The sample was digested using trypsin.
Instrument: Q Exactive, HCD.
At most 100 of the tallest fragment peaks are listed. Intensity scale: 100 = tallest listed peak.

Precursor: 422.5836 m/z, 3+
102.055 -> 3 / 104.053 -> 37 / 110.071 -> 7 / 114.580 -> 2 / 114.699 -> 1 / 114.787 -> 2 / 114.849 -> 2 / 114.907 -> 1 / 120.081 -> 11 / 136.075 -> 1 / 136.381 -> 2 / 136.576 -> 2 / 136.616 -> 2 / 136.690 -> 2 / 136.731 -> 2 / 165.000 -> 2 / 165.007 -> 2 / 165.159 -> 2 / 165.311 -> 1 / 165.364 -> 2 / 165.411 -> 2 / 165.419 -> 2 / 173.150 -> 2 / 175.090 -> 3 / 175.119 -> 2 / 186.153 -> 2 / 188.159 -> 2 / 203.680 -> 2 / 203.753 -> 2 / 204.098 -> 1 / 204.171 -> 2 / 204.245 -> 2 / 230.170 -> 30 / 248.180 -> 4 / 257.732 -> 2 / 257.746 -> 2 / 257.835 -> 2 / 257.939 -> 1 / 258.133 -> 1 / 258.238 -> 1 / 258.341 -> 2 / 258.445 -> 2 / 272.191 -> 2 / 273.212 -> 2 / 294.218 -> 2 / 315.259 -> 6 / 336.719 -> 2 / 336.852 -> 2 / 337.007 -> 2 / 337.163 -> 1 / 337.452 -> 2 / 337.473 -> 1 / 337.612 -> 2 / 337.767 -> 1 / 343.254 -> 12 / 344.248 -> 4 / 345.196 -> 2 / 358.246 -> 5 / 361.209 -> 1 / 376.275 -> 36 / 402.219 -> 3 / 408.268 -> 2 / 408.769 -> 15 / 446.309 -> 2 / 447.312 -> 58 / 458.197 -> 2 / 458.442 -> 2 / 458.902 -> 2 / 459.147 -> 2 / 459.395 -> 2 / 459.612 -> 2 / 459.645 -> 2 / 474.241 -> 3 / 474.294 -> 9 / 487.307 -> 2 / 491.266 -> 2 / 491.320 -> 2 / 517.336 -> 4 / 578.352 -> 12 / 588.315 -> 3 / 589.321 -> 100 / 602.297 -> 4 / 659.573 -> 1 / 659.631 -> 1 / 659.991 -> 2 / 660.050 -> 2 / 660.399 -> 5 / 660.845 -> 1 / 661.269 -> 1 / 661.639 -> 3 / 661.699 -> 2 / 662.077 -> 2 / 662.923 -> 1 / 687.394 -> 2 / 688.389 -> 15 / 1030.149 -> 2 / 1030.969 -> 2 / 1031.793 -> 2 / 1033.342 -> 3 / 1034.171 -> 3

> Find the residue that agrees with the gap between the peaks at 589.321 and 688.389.
With a residue mass of 99.068, valine (V) matches the gap of 99.068.

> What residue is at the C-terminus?
Lysine [K].

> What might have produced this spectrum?
[TMT6plex]-LMDVMAK[TMT6plex]
Est. probability: 98%
Close rivals: none in contention

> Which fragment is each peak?
376.275: y1 | 447.312: y2 | 578.352: y3 | 343.254: b1 | 474.294: b2 | 589.321: b3 | 688.389: b4 | 660.399: y4-NH3 | 315.259: a1 | 104.053: M immonium | 230.170: whole tag